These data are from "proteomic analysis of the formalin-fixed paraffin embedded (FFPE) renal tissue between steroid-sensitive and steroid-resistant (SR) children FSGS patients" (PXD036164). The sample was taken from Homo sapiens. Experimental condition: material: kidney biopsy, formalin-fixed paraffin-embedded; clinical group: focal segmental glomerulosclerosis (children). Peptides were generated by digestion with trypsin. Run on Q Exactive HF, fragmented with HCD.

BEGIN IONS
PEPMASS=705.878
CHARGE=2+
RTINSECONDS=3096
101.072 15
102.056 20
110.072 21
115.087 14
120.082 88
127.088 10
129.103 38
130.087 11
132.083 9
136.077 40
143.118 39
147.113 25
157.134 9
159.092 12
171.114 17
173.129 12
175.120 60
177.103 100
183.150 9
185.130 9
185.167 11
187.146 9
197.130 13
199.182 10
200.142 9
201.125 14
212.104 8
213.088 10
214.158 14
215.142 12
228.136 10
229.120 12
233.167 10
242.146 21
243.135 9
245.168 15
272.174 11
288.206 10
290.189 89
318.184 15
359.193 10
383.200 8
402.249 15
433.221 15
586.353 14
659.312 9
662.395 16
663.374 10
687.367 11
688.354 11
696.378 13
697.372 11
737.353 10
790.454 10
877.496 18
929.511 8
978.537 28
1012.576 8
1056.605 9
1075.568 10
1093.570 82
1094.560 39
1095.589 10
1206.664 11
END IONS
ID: (cam)-FIDTSQFILNR
ID confidence: 0.65
Other possibilities: something else (0.35)
Measured neutral mass: 1409.741 Da
Peak labels:
m/z 101.072: imm(Q)
m/z 120.082: imm(F)
m/z 175.120: y_1
m/z 177.103: a_1
m/z 200.142: int(LN-CO)
m/z 201.125: int(ID-CO)
m/z 228.136: int(LN)
m/z 229.120: int(ID)
m/z 290.189: a_2
m/z 318.184: b_2
m/z 402.249: y_3
m/z 662.395: y_5
m/z 697.372: precursor-NH3++
m/z 790.454: y_6
m/z 877.496: y_7
m/z 978.537: y_8
m/z 1075.568: y_9-H2O
m/z 1093.570: y_9
m/z 1206.664: y_10